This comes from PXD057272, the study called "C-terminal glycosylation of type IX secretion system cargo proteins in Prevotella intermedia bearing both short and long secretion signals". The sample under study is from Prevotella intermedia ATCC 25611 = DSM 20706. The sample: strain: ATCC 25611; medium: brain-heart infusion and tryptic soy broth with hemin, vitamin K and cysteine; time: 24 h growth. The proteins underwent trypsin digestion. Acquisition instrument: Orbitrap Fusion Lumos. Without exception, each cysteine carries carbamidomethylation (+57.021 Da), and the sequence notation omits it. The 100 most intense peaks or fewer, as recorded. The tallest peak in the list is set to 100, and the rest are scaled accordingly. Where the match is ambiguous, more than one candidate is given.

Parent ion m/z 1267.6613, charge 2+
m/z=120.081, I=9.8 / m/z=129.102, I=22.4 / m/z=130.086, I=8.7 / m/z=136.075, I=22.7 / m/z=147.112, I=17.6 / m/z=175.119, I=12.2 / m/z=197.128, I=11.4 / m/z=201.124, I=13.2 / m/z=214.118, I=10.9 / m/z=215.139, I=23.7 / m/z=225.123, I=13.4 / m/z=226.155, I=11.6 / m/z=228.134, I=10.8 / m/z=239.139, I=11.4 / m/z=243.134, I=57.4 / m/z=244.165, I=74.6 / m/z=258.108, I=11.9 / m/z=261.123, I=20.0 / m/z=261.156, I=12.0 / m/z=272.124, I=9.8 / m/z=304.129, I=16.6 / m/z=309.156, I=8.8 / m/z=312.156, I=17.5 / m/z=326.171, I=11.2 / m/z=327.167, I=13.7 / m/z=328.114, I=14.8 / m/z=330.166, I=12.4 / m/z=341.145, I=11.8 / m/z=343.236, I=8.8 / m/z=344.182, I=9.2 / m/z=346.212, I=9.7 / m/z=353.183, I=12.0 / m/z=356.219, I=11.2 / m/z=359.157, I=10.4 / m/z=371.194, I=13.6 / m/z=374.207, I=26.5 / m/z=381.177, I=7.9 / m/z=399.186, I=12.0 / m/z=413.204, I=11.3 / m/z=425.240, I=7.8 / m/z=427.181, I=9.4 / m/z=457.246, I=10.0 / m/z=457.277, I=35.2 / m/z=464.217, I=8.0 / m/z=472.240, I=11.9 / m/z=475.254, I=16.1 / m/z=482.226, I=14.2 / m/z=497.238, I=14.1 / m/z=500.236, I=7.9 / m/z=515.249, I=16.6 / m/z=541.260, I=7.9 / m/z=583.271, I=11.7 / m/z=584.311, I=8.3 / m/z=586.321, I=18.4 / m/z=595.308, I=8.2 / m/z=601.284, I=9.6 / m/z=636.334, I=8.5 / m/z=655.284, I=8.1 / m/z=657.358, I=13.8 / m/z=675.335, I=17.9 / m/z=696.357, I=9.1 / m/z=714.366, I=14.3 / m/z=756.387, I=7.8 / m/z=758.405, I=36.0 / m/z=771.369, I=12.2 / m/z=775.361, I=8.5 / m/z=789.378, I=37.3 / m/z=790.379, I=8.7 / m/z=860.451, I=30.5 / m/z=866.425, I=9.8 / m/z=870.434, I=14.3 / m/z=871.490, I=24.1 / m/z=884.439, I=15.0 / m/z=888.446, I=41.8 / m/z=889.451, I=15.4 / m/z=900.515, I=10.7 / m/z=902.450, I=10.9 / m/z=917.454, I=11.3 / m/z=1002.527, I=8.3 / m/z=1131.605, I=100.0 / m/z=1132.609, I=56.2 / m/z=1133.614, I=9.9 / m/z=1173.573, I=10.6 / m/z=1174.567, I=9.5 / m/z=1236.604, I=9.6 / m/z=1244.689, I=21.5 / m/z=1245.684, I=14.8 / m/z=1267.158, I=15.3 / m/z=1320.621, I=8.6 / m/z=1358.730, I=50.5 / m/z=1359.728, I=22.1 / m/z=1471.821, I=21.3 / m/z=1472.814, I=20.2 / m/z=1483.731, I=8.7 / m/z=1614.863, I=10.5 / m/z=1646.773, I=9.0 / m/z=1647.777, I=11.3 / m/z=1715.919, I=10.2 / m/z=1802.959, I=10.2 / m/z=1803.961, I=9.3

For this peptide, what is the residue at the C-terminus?
K (lysine).

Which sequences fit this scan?
* IELSSTTSTE[Methyl]INLPYITAEGGVPK | strong

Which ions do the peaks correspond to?
* 147.112 = y1
* 244.165 = y2
* 343.236 = y3
* 457.277 = y5
* 586.321 = y6
* 657.358 = y7
* 758.405 = y8
* 871.490 = y9
* 1131.605 = y11
* 1244.689 = y12
* 1358.730 = y13
* 1471.821 = y14
* 1614.863 = y15
* 1715.919 = y16
* 1802.959 = y17
* 243.134 = b2
* 356.219 = b3
* 129.102 = y1-H2O
* 130.086 = y1-NH3
* 226.155 = y2-H2O
* 225.123 = b2-H2O
* 425.240 = b4-H2O
* 714.366 = b7-H2O
* 902.450 = b9-H2O
* 215.139 = a2
* 197.128 = internal-VP
* 201.124 = internal-LS
* 214.118 = internal-GGV
* 228.134 = internal-IN
* 258.108 = internal-AEG
* 261.123 = internal-PY
* 312.156 = internal-ELS-H2O
* 330.166 = internal-ELS
* 353.183 = internal-E[Methyl]IN-H2O
* 359.157 = internal-TAEG
* 371.194 = internal-E[Methyl]IN
* 374.207 = internal-LPY
* 472.240 = internal-TE[Methyl]IN
* 475.254 = internal-PYIT
* 675.335 = internal-PYITAE
* 136.075 = imm(Y)
* 1132.609 = y11 isotope
* 1133.614 = y11 2nd isotope
* 1245.684 = y12 isotope
* 1359.728 = y13 isotope
* 1472.814 = y14 isotope
* 1803.961 = y17 isotope

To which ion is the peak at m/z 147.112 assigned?
The peak at m/z 147.112 comes from y1, that is, the last residue (K), charge 1+.

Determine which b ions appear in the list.
b2 and b3.

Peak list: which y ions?
y1, y2, y3, y5, y6, y7, y8, y9, y11, y12, y13, y14, y15, y16 and y17.